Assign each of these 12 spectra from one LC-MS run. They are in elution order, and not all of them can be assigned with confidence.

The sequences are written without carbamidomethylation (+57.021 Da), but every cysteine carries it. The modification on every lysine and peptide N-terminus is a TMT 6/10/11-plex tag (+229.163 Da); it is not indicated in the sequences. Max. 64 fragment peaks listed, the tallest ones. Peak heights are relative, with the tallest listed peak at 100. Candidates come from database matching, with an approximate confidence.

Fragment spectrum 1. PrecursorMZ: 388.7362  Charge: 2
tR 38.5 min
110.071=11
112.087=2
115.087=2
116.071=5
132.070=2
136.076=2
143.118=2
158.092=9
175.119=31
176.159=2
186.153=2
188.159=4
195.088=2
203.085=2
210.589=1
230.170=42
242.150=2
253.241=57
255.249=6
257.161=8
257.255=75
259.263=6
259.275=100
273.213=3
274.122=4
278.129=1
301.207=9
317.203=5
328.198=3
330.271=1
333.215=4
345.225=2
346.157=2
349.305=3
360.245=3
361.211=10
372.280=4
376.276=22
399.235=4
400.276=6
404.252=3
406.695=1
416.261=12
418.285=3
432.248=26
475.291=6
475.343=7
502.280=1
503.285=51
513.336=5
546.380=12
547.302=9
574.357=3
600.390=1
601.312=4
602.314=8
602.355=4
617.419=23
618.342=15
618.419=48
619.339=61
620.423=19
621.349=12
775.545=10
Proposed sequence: unknown
Observed mass: 775.458 Da

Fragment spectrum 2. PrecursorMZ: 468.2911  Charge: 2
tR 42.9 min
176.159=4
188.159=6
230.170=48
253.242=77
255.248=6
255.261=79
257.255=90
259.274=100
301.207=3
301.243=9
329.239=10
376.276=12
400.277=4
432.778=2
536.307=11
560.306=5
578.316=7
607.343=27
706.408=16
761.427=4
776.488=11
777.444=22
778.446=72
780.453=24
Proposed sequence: no peptide assigned
Observed mass: 934.568 Da

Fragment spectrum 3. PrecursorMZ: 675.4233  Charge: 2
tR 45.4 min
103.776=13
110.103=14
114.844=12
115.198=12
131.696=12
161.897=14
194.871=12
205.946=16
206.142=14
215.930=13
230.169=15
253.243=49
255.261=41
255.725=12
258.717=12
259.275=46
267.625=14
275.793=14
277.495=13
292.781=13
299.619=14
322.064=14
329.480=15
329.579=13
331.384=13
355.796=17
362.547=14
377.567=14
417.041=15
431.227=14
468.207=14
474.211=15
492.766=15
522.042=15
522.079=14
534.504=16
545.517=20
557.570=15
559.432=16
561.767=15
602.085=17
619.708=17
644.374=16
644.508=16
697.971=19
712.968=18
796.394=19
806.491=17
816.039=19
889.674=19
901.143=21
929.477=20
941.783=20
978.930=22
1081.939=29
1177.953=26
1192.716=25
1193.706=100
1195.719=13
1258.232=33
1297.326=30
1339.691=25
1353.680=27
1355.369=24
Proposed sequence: none found
Observed mass: 1348.832 Da

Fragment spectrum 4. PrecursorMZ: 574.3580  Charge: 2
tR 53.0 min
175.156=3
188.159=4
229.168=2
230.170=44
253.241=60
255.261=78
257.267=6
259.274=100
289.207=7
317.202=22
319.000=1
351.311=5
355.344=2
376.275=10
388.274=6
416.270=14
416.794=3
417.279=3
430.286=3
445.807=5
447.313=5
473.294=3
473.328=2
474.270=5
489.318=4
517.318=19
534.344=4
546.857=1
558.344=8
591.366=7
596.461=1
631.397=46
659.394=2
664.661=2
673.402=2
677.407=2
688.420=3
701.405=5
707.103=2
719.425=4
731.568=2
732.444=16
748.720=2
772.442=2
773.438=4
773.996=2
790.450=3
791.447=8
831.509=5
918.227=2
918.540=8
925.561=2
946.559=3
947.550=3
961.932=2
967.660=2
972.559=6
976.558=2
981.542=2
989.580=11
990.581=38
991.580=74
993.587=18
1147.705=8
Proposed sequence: SVTPSAK [fairly high, 90%]
Modifications: only the fixed ones
Species: Mytilus galloprovincialis
Observed mass: 1146.701 Da
Order not fixed by the main ion series: none
Ions assigned: 631.397 y4, 230.170 tag ion, 317.202 b1, 517.318 b3, 732.444 y5, 416.270 b2, 376.275 y1, 1147.705 precursor, 289.207 a1, 388.274 a2, 831.509 y6, 701.405 b5, 447.313 y2, 489.318 a3, 534.344 y3, 430.286 y2-17, 772.442 b6

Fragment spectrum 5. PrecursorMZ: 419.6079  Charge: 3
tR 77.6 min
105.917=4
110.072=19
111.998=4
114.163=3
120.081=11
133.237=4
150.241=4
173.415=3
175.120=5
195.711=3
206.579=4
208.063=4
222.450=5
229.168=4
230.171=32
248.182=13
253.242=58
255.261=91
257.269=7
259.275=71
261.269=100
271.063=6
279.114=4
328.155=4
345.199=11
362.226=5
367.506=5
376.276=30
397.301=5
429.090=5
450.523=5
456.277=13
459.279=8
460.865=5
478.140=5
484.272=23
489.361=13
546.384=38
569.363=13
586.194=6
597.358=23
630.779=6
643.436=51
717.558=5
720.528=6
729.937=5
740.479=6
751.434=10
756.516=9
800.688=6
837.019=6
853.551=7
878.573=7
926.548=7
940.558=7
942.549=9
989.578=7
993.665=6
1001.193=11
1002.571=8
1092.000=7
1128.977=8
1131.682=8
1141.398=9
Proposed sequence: DRLPGIK [high, 98%]
Modifications: only the fixed ones
Observed mass: 1255.802 Da
Order not fixed by the main ion series: none
Ions assigned: 643.436 y4, 546.384 y3, 230.171 tag ion, 376.276 y1, 597.358 b3-17, 484.272 b2-17, 489.361 y2, 345.199 b1, 751.434 b5-17, 756.516 y5

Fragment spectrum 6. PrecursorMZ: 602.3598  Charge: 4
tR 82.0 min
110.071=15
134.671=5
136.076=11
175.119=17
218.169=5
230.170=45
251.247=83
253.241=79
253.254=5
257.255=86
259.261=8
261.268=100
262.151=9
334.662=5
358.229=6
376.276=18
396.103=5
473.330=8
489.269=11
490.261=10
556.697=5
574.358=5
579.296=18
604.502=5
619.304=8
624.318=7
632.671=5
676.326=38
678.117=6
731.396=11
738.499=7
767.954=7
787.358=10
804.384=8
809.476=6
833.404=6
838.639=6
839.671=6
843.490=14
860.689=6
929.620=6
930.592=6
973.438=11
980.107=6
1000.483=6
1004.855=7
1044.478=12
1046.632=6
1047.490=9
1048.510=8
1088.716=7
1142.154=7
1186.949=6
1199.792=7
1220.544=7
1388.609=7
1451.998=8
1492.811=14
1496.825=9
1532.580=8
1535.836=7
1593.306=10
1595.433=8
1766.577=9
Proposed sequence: KKLTITETQGEDISR [fairly high, 90%]
Modifications: only the fixed ones
Species: Mytilus galloprovincialis
Observed mass: 2405.410 Da
Order not fixed by the main ion series: K1-T8, D12-I13
Ions assigned: 230.170 tag ion, 676.326 y6, 175.119 y1, 787.358 y7-17, 490.261 y4, 262.151 y2, 804.384 y7, 619.304 y5

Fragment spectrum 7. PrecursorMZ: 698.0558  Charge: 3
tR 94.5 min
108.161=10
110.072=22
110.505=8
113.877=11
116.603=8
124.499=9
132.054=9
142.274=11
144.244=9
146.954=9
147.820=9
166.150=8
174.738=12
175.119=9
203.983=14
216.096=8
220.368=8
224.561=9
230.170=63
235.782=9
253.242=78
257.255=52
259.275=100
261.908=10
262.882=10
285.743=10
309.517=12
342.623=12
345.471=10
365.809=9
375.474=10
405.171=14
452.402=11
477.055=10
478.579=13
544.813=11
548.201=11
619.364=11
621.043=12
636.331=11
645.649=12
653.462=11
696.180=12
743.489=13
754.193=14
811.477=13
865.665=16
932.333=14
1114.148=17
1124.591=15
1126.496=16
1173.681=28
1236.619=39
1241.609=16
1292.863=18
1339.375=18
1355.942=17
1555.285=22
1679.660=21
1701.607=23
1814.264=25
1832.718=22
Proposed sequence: no reliable match
Observed mass: 2091.146 Da

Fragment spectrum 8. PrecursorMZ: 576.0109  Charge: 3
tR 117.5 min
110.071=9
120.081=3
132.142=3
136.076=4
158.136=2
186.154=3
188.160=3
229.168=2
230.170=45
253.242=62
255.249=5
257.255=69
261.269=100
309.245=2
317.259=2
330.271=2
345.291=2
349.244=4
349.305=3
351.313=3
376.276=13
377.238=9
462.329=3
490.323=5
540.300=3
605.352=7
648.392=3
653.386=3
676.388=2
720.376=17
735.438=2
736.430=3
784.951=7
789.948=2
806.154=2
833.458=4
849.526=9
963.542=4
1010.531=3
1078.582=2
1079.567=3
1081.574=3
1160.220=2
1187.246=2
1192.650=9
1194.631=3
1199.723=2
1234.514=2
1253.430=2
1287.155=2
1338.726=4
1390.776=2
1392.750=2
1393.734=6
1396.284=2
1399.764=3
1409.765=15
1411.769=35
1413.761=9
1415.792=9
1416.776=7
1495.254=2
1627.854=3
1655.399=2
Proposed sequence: FIDDLCKK [fairly high, 85%] / other [very low, 15%]
Modifications: only the fixed ones
Species: Mytilus galloprovincialis
Observed mass: 1725.011 Da
Order not fixed by the main ion series: C6-K7
Ions assigned: 230.170 tag ion, 720.376 b4, 376.276 y1, 377.238 b1, 605.352 b3, 490.323 b2, 349.244 a1, 833.458 b5, 462.329 a2, 120.081 F immonium

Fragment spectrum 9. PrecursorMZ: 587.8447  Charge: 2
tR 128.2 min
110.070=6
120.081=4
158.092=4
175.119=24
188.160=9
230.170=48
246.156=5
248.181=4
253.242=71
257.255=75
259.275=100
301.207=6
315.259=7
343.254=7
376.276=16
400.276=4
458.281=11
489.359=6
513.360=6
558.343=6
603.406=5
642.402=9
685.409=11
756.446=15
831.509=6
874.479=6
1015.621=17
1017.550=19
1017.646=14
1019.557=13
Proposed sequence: AVLENMLR [fairly high, 85%] / other [very low, 15%]
Modifications: only the fixed ones
Species: Mytilus galloprovincialis
Observed mass: 1173.675 Da
Order not fixed by the main ion series: M6-L7
Ions assigned: 230.170 tag ion, 175.119 y1, 756.446 b5, 642.402 b4, 513.360 b3, 874.479 y7, 301.207 b1, 158.092 y1-17, 400.276 b2

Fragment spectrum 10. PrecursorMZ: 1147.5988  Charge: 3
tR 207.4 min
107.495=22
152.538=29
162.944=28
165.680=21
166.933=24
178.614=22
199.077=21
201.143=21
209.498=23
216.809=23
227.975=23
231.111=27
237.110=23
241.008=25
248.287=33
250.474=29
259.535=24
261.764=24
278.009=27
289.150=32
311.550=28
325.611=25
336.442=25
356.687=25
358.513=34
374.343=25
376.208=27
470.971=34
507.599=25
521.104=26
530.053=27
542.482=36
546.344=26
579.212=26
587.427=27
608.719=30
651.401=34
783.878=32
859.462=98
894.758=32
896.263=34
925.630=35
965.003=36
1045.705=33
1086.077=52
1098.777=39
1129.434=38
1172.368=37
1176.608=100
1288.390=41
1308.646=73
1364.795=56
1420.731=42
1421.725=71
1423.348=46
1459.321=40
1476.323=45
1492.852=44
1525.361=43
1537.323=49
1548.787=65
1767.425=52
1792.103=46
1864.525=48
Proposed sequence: KITAFTNEEEDGVQLMSVMPFPLETR [low, 60%] / other [low, 40%]
Observed mass: 3439.775 Da
Ions assigned: 1176.608 y10, 859.462 y7, 1421.725 y12 13C, 1548.787 y13, 1492.852 b9, 1420.731 y12, 587.427 b1

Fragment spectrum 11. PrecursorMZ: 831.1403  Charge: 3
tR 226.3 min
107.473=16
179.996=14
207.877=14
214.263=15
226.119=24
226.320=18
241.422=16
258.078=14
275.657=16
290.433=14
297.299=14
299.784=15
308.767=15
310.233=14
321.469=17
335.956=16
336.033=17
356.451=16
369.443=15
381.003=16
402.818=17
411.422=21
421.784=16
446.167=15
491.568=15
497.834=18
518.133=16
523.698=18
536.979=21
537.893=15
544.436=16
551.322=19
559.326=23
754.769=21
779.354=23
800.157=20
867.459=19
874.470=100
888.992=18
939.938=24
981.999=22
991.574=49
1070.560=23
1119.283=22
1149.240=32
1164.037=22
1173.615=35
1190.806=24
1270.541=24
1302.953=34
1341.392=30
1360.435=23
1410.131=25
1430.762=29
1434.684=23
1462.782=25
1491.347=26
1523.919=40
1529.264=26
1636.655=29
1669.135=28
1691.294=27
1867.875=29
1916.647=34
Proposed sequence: ITDLSDLADITIPQIYNK [low, 55%] / other [low, 45%]
Observed mass: 2490.399 Da
Ions assigned: 874.470 b6, 991.574 y6, 1173.615 b9, 559.326 b3

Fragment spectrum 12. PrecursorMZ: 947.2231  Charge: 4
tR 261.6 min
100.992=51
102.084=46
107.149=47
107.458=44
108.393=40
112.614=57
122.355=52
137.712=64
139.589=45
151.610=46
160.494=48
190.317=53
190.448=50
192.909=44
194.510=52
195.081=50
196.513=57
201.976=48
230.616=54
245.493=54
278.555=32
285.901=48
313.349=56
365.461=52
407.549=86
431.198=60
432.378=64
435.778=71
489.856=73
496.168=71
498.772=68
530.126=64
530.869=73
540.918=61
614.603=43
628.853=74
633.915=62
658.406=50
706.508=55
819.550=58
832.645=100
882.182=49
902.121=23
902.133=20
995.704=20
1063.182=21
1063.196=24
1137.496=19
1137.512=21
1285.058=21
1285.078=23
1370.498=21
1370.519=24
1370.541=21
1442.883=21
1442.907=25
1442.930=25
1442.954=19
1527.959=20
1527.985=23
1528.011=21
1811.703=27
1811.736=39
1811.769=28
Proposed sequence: unassigned
Observed mass: 3784.863 Da

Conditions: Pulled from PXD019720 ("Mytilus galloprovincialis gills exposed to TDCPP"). Organism: Mytilus galloprovincialis. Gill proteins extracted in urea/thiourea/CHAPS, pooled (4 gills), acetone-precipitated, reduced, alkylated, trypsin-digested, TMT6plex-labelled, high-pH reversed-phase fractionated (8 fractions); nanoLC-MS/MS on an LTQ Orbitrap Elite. Conditions of this sample: run type: fraction series; material: gills; mixed conditions: control, solvent control (acetone) and TDCPP 10 µg/L at 7 and 28 days; extract: high pH reversed-phase peptide fraction; fraction: fraction 6. Cleaved with trypsin. Spectra from LTQ Orbitrap Elite.